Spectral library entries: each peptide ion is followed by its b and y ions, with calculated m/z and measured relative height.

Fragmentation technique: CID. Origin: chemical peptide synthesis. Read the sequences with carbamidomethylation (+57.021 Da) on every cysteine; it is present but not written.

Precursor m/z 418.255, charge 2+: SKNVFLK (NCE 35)
147.113 92 y1
215.126 8 b4++
216.134 188 b2
253.670 9 y4++
260.197 77 y2
310.692 9 y5++
330.177 53 b3
345.203 10 b6++
374.739 151 y6++
407.265 143 y3
429.246 43 b4
506.334 177 y4
576.314 60 b5
620.377 999 y5
689.398 181 b6
748.472 8 y6

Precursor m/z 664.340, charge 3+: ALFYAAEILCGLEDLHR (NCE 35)
213.135 1 y3++
312.178 5 y2
332.197 45 b3
335.169 1 y5++
391.711 2 y6++
420.222 5 y7++
425.262 3 y3
495.260 21 b4
500.237 19 y8++
540.289 3 y4
556.779 21 y9++
566.297 31 b5
613.322 19 y10++
637.334 17 b6
669.331 5 y5
677.843 37 y11++
713.361 170 y12++
748.880 281 y13++
766.377 5 b7
782.416 1 y6
830.412 396 y14++
839.437 3 y7
879.461 5 b8
903.946 999 y15++
908.951 1 b16++
960.488 5 y16++
992.545 5 b9
999.468 3 y8
1112.552 2 y9
1152.576 1 b10
1225.636 1 y10
1322.681 1 b12
1496.753 1 y13

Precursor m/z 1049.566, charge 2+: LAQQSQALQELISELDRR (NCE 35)
313.187 427 b3
331.220 999 y2
441.246 125 b4
446.247 77 y3
528.278 81 b5
559.331 281 y4
656.336 221 b6
686.383 107 y11++
688.374 94 y5
721.902 195 y12++
727.373 280 b7
775.406 135 y6
829.447 522 y14++
840.457 275 b8
888.490 114 y7
893.476 386 y15++
957.506 256 y16++
962.510 197 b17++
968.516 378 b9
1001.574 673 y8
1097.559 408 b10
1130.616 174 y9
1210.643 437 b11
1258.675 134 y10
1323.727 409 b12
1371.759 77 y11
1410.759 63 b13
1442.796 86 y12
1539.801 146 b14
1570.855 20 y13
1652.885 90 b15
1657.887 14 y14
1767.912 464 b16
1785.945 15 y15
1914.004 4 y16
1924.013 341 b17

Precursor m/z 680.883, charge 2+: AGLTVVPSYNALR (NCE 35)
242.150 3 b3
288.203 2 y2
343.198 17 b4
359.240 3 y3
442.266 110 b5
460.253 8 y8++
473.283 8 y4
509.788 1 y9++
541.334 297 b6
560.311 16 y10++
616.854 8 y11++
636.346 6 y5
638.387 9 b7
645.364 1 y12++
723.378 13 y6
725.419 3 b8
820.431 999 y7
888.483 6 b9
919.500 413 y8
1002.525 2 b10
1018.568 71 y9
1073.563 3 b11
1119.616 17 y10
1186.647 7 b12
1232.700 1 y11

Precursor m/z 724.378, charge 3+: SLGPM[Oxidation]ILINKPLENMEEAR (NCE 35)
246.156 122 y2
252.624 5 y4++
258.145 39 b3
318.145 47 y5++
355.198 24 b4
375.166 75 y6++
375.199 75 y3
439.687 41 y7++
496.229 54 y8++
502.233 159 b5
504.241 158 y4
542.315 44 b10++
544.756 241 y9++
608.803 219 y10++
615.317 181 b6
635.282 177 y5
647.384 67 b12++
665.825 413 y11++
711.905 417 b13++
728.401 22 b7
749.325 142 y6
768.926 54 b14++
778.909 999 y13++
834.447 145 b15++
835.451 363 y14++
841.485 98 b8
878.367 245 y7
908.968 146 y15++
955.528 153 b9
957.495 421 y16++
963.489 147 b17++
991.451 82 y8
999.008 112 b18++
1083.623 62 b10
1088.504 385 y9
1180.676 21 b11
1216.599 11 y10
1293.760 66 b12
1330.642 6 y11
1422.802 4 b13
1443.726 2 y12
1669.894 6 y14